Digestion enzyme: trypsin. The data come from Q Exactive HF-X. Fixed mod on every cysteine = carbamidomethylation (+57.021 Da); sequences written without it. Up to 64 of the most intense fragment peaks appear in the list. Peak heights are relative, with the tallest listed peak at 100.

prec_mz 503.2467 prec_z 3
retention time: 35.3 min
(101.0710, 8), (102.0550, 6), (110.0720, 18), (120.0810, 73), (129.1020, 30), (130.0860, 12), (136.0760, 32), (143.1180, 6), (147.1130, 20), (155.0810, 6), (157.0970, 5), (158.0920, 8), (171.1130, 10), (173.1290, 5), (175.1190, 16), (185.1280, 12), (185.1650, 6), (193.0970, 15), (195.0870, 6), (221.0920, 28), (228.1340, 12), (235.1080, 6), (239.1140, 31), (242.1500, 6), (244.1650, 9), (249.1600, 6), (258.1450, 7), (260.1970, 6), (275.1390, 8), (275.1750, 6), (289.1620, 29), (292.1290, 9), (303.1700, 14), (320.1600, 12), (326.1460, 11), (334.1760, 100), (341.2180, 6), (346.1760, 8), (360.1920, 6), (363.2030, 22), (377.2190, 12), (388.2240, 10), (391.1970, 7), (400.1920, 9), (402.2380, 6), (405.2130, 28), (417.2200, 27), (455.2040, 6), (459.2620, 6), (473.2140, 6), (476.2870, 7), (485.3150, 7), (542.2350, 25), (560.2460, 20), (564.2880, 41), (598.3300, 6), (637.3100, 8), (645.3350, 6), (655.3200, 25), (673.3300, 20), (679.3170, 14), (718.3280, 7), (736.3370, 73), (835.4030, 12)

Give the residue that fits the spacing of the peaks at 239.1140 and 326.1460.
They sit 87.0320 apart, and that matches serine (S) (residue mass 87.0320).

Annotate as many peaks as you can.
m/z 120.0810: imm. F
m/z 736.3370: y7
m/z 564.2880: y5
m/z 239.1140: b2
m/z 129.1020: int. VG-CO
m/z 289.1620: y3
m/z 417.2200: y4
m/z 655.3200: b6-H2O
m/z 542.2350: b5-H2O
m/z 673.3300: b6
m/z 560.2460: b5
m/z 110.0720: imm. H
m/z 175.1190: y1
m/z 679.3170: y6
m/z 835.4030: y8
m/z 326.1460: b3
m/z 400.1920: y4-NH3
m/z 101.0710: imm. Q
m/z 158.0920: y1-NH3
m/z 718.3280: y7-H2O
m/z 235.1080: int. SF
m/z 645.3350: a6
m/z 473.2140: b4
m/z 455.2040: b4-H2O
m/z 157.0970: int. VG

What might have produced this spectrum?
THSFSIVGDFQGGR
Est. probability: 0.99

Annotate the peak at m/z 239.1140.
The ion at m/z 239.1140 is b2, corresponding to the first 2 residues (TH), charge 1+.

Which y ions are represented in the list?
y1, y3, y4, y5, y6, y7 and y8.

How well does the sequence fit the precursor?
Theoretical m/z = 503.2478, thus error = -2.2 ppm.

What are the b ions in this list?
b2, b3, b4, b5 and b6.